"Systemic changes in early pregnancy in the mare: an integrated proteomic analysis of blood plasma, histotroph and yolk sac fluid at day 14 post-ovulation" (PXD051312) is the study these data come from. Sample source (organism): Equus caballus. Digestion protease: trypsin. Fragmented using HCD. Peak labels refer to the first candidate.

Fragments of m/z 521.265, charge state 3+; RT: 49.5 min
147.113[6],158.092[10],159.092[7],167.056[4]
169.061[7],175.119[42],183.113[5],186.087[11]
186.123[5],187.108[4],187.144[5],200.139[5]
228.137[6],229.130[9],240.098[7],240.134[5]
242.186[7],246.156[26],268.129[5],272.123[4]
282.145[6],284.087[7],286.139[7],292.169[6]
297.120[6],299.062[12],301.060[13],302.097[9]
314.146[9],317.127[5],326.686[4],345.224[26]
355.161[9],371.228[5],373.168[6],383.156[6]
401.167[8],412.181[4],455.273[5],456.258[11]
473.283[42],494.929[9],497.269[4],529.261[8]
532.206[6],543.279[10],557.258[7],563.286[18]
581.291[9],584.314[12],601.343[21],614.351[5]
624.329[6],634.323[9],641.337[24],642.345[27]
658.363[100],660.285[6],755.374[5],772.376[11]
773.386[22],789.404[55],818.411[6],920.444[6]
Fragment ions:
y(1)	175.119
y(2)	246.156
y(3)	345.224
y(4)	473.283
y(5)	601.343
y(6)	658.363
y(7)	789.404
y(8)	920.444
b(2)	242.186
b(3)	371.228
b(5)	543.279
b(6)	642.345
b(7)	773.386
y(1)-NH3	158.092
y(2)-NH3	229.130
y(4)-H2O	455.273
y(4)-NH3	456.258
y(5)-NH3	584.314
y(6)-NH3	641.337
y(7)-NH3	772.376
b(6)-H2O	624.329
b(7)-H2O	755.374
a(6)	614.351
int GQ	186.087
int GDV	272.123
int EGD-H2O	284.087
int EGD	302.097
int GQQ	314.146
int MGQ	317.127
int EGDV	401.167
Peptide call: LKEGDVMMGQQVAR
Match probability: 0.99
Calculated mass: 1560.7752 Da
Share of listed intensity explained: 70%
Backbone bonds with an ion: 11 of 13
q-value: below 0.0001
Protein match: Prostaglandin reductase 1 (PTGR1, A0A9L0S2F1)
Species: Equus caballus
Observed mass: 1560.773 Da
Stretches of unproven order: L1-K2, G4-D5